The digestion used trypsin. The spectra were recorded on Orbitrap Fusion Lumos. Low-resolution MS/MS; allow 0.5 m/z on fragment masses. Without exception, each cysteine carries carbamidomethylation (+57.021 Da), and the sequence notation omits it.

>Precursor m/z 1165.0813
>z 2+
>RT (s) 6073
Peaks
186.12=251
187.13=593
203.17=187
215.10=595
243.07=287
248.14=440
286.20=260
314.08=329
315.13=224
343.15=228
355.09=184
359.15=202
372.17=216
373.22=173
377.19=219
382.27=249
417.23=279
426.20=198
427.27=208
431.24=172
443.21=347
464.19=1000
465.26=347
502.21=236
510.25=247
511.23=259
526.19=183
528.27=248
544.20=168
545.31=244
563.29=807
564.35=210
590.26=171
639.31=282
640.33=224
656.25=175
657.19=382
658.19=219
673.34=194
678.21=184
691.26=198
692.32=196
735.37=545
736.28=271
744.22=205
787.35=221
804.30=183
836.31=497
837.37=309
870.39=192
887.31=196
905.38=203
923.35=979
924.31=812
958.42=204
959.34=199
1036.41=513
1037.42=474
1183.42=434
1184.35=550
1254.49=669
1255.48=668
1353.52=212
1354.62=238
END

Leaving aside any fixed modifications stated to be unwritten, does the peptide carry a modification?
Modifications to report: none.

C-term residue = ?
K, lysine.

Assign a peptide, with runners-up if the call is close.
1. TLAGGQEFTAVAFLSTGDVSETK - secure

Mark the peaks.
  248.14 y2
  377.19 y3
  464.19 y4
  563.29 y5
  678.21 y6
  735.37 y7
  836.31 y8
  923.35 y9
  1036.41 y10
  1183.42 y11
  1254.49 y12
  1353.52 y13
  215.10 b2
  286.20 b3
  343.15 b4
  528.27 b6
  657.19 b7
  804.30 b8
  905.38 b9
  359.15 y3-H2O
  545.31 y5-H2O
  382.27 b5-H2O
  510.25 b6-H2O
  511.23 b6-NH3
  639.31 b7-H2O
  787.35 b8-NH3
  887.31 b9-H2O
  958.42 b10-H2O
  187.13 a2
  372.17 a5
  465.26 y4 M+1
  564.35 y5 M+1
  736.28 y7 M+1
  837.37 y8 M+1

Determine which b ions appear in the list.
b2, b3, b4, b6, b7, b8 and b9.

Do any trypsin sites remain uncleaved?
None present.

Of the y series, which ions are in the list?
y2, y3, y4, y5, y6, y7, y8, y9, y10, y11, y12 and y13.